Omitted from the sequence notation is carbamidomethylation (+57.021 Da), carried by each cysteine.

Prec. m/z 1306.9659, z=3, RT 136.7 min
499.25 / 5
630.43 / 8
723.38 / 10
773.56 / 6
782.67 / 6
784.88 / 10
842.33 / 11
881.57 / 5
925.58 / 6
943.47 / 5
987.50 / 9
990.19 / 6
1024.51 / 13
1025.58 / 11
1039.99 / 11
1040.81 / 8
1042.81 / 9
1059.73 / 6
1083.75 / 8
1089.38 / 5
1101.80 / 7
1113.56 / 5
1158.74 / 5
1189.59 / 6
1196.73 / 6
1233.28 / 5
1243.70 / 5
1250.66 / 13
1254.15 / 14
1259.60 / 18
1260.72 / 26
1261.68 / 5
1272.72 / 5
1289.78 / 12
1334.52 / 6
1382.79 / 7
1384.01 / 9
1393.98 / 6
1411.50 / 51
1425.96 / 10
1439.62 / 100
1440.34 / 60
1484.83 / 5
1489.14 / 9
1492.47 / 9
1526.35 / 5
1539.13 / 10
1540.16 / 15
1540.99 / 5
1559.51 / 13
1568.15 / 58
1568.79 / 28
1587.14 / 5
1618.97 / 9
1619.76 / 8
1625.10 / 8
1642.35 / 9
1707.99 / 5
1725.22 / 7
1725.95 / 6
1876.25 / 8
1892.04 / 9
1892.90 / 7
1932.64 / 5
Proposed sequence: GVSVEAELGTVGGQEDDVVADGIIYADPKECQELVEK
Chance of being right: 0.90
Modifications: only the fixed ones | Molecular formula: C167H268N42O64S | Calculated mass: 3917.8728 Da | Precursor error: +0.8 ppm | Share of listed intensity explained: 36% | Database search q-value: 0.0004 | Source protein: Fructose-bisphosphate aldolase (fba, P67477) | Protein positions: 131-167 | Observed mass: 3917.876 Da | Residues whose order the peaks leave open: G1-L8, G12-V18, V19-D21, G22-Y25, A26-D27, P28-K37
Marked peaks:
1259.60 → y10
630.43 → y10 2+
723.38 → y12 2+
1892.04 → y16
1089.38 → y19 2+
1439.62 → y26 2+
1489.14 → y27 2+
1539.13 → y28 2+
1568.15 → y29 2+
842.33 → b9
943.47 → b10
925.58 → b10-H2O
1024.51 → b11-H2O
1042.81 → b22 2+ or b11
1892.90 → y16 isotope

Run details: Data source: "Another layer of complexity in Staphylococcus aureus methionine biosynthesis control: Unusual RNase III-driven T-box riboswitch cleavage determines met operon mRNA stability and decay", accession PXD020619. Sample species: Staphylococcus aureus subsp. aureus str. Newman. The digestion used trypsin. Frag. method: CID. Fragment masses are of low resolution, good to about 0.5 m/z.